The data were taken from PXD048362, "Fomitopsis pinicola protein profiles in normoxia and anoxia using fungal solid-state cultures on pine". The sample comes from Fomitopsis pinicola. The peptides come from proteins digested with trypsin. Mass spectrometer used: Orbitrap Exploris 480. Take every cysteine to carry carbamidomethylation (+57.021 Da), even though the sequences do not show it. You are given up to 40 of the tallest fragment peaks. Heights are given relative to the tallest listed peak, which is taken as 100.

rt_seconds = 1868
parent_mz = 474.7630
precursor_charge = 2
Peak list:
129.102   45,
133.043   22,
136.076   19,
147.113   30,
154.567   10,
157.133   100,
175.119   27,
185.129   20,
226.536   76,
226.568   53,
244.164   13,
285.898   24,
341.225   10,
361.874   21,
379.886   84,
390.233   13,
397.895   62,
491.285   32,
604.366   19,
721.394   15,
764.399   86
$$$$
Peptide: AICLTSGVK
Reliability: 99%
Could also be: none
Modifications: only the fixed ones; Formula: C40H73N11O13S; Error: +0.5 ppm; Explained intensity: 47%; Bonds covered: 5 of 8; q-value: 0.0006; Neutral mass: 947.511 Da; Order not fixed by the main ion series: A1-I2, S6-V8
Interpreted peaks: 129.102: y1-18, 133.043: Imm-C(cam), 147.113: y1, 157.133: a2, 185.129: b2, 390.233: y4, 491.285: y5, 604.366: y6, 764.399: y7